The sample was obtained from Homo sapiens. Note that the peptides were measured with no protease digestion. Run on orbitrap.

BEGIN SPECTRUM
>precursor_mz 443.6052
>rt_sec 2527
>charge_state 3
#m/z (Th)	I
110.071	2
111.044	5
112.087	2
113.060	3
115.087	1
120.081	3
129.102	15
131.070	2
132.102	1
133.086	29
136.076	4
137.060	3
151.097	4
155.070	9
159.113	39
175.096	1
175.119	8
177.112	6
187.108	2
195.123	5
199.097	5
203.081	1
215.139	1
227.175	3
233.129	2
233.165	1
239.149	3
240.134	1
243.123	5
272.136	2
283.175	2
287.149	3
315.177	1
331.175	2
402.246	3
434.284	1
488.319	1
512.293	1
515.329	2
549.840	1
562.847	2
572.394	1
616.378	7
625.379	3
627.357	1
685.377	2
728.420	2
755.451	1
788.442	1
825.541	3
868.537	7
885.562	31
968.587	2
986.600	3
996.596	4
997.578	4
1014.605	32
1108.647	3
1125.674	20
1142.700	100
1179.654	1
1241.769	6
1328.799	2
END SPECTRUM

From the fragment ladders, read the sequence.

Precursor at m/z 443.6052 and 3+, hence neutral mass 1327.794 Da.

y series from the C-terminal end, starting value H2O + H+ (19.018):
y1 175.119: +156.101 = R
y3 402.246: +227.127 = tentatively A + R, or L/I + N, or Q + V, order unknown
y4 515.329: +113.083 = L/I
y5 616.378: +101.049 = T
y7 885.562: +269.184 = tentatively L/I + R, order unknown
y8 1014.605: +129.043 = E
y9 1142.700: +128.095 = K
y10 1241.769: +99.069 = V
From the last y ion to the intact peptide (MH+): 87.03 = S

Sequence with mass gaps: SVKE{269.184}TL{227.127}R. Read L as L or I.

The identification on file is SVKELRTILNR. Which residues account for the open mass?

LR accounts for the 269.184 gap (calc. 269.185).
LN accounts for the 227.127 gap (calc. 227.127).
Calculated mass 1327.794 Da; observed 1327.794 Da.

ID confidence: 0.99
Peaks accounted for:
- Imm-R-NH3, 112.087
- a2, 159.113
- y1, 175.119
- b2, 187.108
- internal TI, 215.139
- internal IL, 227.175
- y2-NH3, 272.136
- y3, 402.246
- y7-H2O(2+), 434.284
- y4, 515.329
- y9-H2O(2+), 562.847
- y5, 616.378
- y6-NH3, 755.451
- y7-NH3, 868.537
- y7, 885.562
- y8-H2O, 996.596
- y8-NH3, 997.578
- y8, 1014.605
- y9-NH3, 1125.674
- y9, 1142.700
- y10, 1241.769
- p, 1328.799